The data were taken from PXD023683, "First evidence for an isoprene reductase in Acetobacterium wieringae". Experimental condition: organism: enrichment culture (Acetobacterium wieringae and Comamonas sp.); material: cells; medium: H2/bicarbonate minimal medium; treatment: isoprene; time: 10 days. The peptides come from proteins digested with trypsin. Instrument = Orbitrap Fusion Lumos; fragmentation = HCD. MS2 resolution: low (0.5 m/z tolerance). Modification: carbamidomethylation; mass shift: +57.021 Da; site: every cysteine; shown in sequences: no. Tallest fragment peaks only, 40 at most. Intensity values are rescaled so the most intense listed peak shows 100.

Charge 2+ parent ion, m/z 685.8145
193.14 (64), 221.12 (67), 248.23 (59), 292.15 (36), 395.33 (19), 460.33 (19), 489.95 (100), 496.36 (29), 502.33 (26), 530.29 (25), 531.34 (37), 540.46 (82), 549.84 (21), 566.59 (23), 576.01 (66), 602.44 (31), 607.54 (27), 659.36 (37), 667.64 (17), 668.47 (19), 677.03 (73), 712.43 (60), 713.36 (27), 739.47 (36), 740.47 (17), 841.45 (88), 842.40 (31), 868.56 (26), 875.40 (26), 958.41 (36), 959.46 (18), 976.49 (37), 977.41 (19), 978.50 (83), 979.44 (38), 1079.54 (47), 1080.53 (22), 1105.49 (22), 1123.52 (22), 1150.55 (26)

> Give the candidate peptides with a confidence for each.
GYATHESETFTK - confident, 99%

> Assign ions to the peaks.
  193.14 a2+
  221.12 b2+
  248.23 y2+
  292.15 b3+
  395.33 y3+
  489.95 y8++
  496.36 y4+
  502.33 a5+
  530.29 b5+
  540.46 y9++
  576.01 y10++
  659.36 b6+
  677.03 parent-H2O++
  712.43 y6+
  713.36 y6+ isotope
  841.45 y7+
  842.40 y7+ isotope
  875.40 b8+
  958.41 b9-H2O+
  959.46 b9-H2O+ isotope
  976.49 b9+
  977.41 b9+ isotope
  978.50 y8+
  979.44 y8+ isotope
  1079.54 y9+
  1080.53 y9+ isotope
  1105.49 b10-H2O+
  1123.52 b10+
  1150.55 y10+

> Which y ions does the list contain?
y2, y3, y4, y6, y7, y8, y9 and y10.

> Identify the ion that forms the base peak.
Ion y8++ is the peak at m/z 489.95: the last 8 residues (HESETFTK), charge 2+.

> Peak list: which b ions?
b2, b3, b5, b6, b8, b9 and b10.